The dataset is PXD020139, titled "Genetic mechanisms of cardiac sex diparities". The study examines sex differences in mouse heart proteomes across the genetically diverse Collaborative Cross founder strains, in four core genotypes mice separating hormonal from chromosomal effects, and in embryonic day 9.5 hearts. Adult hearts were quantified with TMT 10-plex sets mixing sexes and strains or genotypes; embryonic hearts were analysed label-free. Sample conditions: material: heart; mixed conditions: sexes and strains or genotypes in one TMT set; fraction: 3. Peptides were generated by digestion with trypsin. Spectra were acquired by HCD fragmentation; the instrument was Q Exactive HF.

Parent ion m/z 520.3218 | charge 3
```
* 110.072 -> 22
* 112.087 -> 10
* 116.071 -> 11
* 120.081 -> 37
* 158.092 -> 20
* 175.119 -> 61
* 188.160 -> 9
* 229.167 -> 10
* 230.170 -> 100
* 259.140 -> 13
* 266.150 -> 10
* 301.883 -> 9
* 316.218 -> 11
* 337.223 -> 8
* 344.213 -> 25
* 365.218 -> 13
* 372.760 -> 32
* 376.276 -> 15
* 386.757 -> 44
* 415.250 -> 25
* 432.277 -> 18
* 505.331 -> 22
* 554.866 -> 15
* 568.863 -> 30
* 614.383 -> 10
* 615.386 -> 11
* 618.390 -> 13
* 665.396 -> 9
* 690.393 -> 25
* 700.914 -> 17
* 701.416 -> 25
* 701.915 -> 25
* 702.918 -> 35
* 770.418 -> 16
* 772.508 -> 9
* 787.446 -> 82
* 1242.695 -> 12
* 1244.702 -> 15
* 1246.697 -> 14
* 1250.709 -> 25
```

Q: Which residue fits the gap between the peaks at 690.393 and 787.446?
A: The distance between the peaks is 97.053, which fits the residue mass of proline (P), 97.053.

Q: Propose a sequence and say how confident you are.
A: [+229.1629]-NAK[+229.1629]PPAVFTR [99%]

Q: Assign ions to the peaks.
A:
mz,ion
112.087,imm R-NH3
120.081,imm F
158.092,y1-NH3
175.119,y1
230.170,tag ion
259.140,y2-NH3
266.150,internal PPA
316.218,a1
344.213,b1
365.218,internal PPAV
386.757,b3²⁺
415.250,b2
568.863,b7²⁺
690.393,y6
770.418,y7-NH3
772.508,b3
787.446,y7

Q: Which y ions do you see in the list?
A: y1, y6 and y7.

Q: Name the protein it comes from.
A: Chymase (Cma1, P21844), residues 223 to 232.

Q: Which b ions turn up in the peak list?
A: b1, b2, b3 and b7.